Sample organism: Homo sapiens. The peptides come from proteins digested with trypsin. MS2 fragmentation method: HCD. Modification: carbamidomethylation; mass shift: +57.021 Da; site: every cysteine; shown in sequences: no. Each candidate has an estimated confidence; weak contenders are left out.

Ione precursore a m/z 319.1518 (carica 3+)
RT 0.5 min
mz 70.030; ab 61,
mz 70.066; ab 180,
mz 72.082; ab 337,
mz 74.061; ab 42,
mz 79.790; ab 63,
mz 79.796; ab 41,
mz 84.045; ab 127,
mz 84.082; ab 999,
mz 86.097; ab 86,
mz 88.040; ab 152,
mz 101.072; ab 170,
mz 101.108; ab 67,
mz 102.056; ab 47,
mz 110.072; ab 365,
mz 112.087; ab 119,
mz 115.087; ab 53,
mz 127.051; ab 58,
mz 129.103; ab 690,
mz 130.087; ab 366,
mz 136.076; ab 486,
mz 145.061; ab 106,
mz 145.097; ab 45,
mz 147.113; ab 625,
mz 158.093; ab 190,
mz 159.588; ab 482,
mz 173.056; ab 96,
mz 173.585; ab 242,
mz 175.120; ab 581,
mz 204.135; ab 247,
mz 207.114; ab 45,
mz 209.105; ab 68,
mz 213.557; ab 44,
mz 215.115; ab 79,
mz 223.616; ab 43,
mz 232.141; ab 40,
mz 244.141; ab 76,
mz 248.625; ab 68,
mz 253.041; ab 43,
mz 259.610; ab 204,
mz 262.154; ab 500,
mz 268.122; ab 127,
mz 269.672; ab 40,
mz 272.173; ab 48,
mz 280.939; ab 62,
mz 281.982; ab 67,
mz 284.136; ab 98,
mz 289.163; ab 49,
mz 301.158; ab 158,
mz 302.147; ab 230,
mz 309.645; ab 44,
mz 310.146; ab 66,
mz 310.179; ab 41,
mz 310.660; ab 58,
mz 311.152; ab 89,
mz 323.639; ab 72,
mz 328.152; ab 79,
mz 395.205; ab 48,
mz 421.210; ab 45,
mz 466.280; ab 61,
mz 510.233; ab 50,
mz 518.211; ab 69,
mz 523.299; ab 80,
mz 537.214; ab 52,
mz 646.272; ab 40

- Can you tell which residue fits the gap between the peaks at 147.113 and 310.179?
  Spacing 163.066 -> tyrosine (Y), residue mass 163.063.

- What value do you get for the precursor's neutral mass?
  954.434 Da [(m/z − 1.00728) × 3].

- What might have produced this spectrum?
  {"HAHGDQYK": "high"}

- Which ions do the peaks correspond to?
  74.061 = y1^2, 84.045 = immonium Q-NH3, 84.082 = immonium K-NH3, 88.040 = immonium D, 101.072 = immonium Q, 101.108 = immonium K, 110.072 = immonium H, 129.103 = y1-H2O, 130.087 = y1-NH3, 136.076 = immonium Y, 147.113 = y1, 173.585 = b3^2, 209.105 = b2, 259.610 = b5^2, 310.179 = y2, 323.639 = b6^2, 328.152 = b3-H2O, 421.210 = y3-NH3, 518.211 = b5, 646.272 = b6

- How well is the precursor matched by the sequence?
  Using the theoretical m/z of 319.1509, one obtains an error of +2.9 ppm.

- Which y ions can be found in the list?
  y1 and y2.

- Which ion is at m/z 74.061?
  mz=74.061; ion=y1^2; description=the last residue (K), charge 2+